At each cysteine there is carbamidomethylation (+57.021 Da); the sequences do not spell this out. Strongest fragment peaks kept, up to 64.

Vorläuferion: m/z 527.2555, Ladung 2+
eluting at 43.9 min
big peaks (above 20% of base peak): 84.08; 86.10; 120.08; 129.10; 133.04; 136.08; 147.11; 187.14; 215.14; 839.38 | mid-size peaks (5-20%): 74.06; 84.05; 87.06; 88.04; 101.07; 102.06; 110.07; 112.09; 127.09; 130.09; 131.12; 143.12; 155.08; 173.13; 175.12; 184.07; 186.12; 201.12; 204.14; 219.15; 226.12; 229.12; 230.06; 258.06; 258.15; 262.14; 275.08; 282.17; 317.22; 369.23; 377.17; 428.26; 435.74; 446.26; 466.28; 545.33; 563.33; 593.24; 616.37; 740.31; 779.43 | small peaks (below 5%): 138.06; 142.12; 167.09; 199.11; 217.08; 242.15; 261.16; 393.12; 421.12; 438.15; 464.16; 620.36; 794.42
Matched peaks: 74.06 is a1 | 84.05 is E-H2O immonium | 84.08 is K-NH3 immonium | 86.10 is L/I immonium | 88.04 is D immonium | 102.06 is E immonium | 120.08 is F immonium | 129.10 is y1-H2O | 130.09 is y1-NH3 | 147.11 is y1 | 187.14 is a2 | 215.14 is b2 | 217.08 is int SE | 262.14 is y2 | 377.17 is y3 | 593.24 is y5 | 740.31 is y6 | 839.38 is y7
Interpretation: TIVFSEDDK - 0.90
Modified residues: none
Chemical formula: C46H72N10O18
Calculated monoisotopic mass: 1052.5026 Da
Mass error: -5.8 ppm
Explained intensity: 56%
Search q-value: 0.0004
Neutral mass: 1052.496 Da
Order taken from the database: T1-I2, S5-E6

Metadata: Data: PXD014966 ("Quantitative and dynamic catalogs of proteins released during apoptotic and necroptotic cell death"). Sample: Homo sapiens. Sample conditions: time: 7 h; method: label-free. Proteolysis was carried out with trypsin. The spectra were recorded with HCD fragmentation.